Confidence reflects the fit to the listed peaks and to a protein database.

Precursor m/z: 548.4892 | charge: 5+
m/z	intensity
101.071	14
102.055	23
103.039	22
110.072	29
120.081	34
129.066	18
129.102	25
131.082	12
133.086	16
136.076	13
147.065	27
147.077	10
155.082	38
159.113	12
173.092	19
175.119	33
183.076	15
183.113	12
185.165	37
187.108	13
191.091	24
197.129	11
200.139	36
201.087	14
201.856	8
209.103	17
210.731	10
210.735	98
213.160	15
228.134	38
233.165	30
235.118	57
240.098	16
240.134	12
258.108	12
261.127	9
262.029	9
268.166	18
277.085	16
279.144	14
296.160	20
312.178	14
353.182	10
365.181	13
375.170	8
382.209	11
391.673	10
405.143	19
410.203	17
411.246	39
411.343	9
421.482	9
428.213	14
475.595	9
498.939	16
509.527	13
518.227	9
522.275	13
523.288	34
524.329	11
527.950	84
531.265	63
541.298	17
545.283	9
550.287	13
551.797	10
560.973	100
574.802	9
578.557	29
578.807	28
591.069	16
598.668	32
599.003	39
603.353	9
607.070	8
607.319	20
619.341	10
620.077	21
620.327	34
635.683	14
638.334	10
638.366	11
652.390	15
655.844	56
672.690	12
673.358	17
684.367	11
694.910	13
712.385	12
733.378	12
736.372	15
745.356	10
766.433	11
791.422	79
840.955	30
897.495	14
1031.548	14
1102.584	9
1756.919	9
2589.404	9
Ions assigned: y1 = 175.12, y2 = 312.18, y3 = 411.25, y4 = 524.33, y5 = 652.39, y6 = 766.43, y8 = 1031.55, y9 = 1102.58, y9++ = 551.80, y10++ = 620.33, y11++ = 655.84, y12++ = 712.39, y13+++ = 498.94, y14++ = 791.42, y14+++ = 527.95, y15++ = 840.96, y15+++ = 560.97, y16++ = 897.50, y16+++ = 598.67, y18+++ = 684.37, y19+++ = 733.38, b2 = 201.09, b4 = 428.21, b5 = 541.30, b2-H2O = 183.08, b3-H2O = 296.16, b4-H2O = 410.20, b5-H2O = 523.29, a1 = 102.06, a2 = 173.09, internal NIM(ox) = 375.17, internal M(ox)EQ = 405.14, internal IM(ox)EQ = 518.23, imm. Q = 101.07, imm. H = 110.07, y16+++ M+1 = 599.00
Matches:
* EALNIM(ox)EQIVSAIAHAHQNQIVHR 99%
Modifications: oxidation on M6
Molecular formula: C117H192N38O36S
Bond coverage: 19 of 23
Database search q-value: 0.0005
Source protein: Serine/threonine-protein kinase PrkC (prkC, O34507)
Position in protein: 110-133
Organism: Bacillus subtilis
Observed mass: 2737.410 Da
Order not fixed by the main ion series: E1-A2, L3-N4, E7-Q8, H17-Q18

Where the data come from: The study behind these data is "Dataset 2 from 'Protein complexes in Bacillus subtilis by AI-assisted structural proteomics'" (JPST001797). The sample was prepared from Bacillus subtilis subsp. subtilis str. 168. Whole-cell crosslinking mass spectrometry maps protein-protein interactions in Bacillus subtilis. Cells were crosslinked in suspension with the cleavable crosslinker DSSO, lysed, and this dataset covers the cell debris (insoluble) proteome, digested, enriched and fractionated by strong cation exchange and peptide size exclusion chromatography. Interactions were used to validate AlphaFold-Multimer structural models. The sample: strain: 168; material: cell debris (insoluble fraction); treatment: in-cell crosslinking with DSSO; fraction: SCX 14. Digestion enzyme: trypsin. Instrument of acquisition: Q Exactive HF.